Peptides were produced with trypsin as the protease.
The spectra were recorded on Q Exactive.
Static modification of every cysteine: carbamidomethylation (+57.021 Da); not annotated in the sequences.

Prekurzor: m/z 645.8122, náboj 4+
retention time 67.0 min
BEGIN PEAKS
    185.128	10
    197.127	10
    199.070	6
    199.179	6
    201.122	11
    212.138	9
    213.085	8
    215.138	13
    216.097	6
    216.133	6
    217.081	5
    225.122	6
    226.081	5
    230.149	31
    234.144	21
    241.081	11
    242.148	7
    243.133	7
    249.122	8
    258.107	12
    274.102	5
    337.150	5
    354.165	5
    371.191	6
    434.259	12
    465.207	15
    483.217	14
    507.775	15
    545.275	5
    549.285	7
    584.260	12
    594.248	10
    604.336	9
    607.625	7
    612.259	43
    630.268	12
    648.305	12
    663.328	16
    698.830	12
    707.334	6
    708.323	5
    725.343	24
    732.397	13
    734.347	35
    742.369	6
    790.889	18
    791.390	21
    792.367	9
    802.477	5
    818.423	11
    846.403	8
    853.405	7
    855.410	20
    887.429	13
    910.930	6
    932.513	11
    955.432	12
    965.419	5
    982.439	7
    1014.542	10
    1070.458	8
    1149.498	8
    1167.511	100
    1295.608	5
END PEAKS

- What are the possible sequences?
  ENKEELQELATKPDYENDSLSK
Confidence: 99%

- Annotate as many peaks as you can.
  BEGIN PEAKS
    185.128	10 [internal-LA]
    197.127	10 [?]
    199.070	6 [?]
    199.179	6 [?]
    201.122	11 [internal-SL]
    212.138	9 [internal-TK-H2O]
    213.085	8 [internal-PD]
    215.138	13 [internal-EL-CO]
    216.097	6 [a_2+]
    216.133	6 [y_2-H2O+]
    217.081	5 [?]
    225.122	6 [internal-EL-H2O]
    226.081	5 [b_2-H2O+]
    230.149	31 [internal-TK]
    234.144	21 [y_2+]
    241.081	11 [?]
    242.148	7 [internal-LQ]
    243.133	7 [internal-EL]
    249.122	8 [?]
    258.107	12 [internal-QE]
    274.102	5 [?]
    337.150	5 [?]
    354.165	5 [?]
    371.191	6 [internal-ELQ]
    434.259	12 [y_4+]
    465.207	15 [?]
    483.217	14 [b_4-H2O+]
    507.775	15 [?]
    545.275	5 [?]
    549.285	7 [y_5+]
    584.260	12 [y_10++]
    594.248	10 [?]
    604.336	9 [?]
    607.625	7 [?]
    612.259	43 [b_5-H2O+]
    630.268	12 [b_5+]
    648.305	12 [y_11++]
    663.328	16 [y_6+]
    698.830	12 [y_12++]
    707.334	6 [?]
    708.323	5 [?]
    725.343	24 [b_6-H2O+]
    732.397	13 [?]
    734.347	35 [y_13++]
    742.369	6 [?]
    790.889	18 [y_14++]
    791.390	21 [y_14++ M+1]
    792.367	9 [y_7+]
    802.477	5 [?]
    818.423	11 [?]
    846.403	8 [y_15-H2O++]
    853.405	7 [b_7-H2O+]
    855.410	20 [y_15++]
    887.429	13 [?]
    910.930	6 [y_16-NH3++]
    932.513	11 [?]
    955.432	12 [y_8+]
    965.419	5 [?]
    982.439	7 [b_8-H2O+]
    1014.542	10 [?]
    1070.458	8 [y_9+]
    1149.498	8 [y_10-H2O+]
    1167.511	100 [y_10+]
    1295.608	5 [y_11+]
END PEAKS

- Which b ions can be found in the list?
  b5.

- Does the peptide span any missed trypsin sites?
  1 (after K3).

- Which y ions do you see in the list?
  y2, y4, y5, y6, y7, y8, y9, y10, y11, y12, y13, y14 and y15.

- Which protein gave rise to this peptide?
  RNA helicase (IFIH1, A0A671XWD1), residues 643 to 664.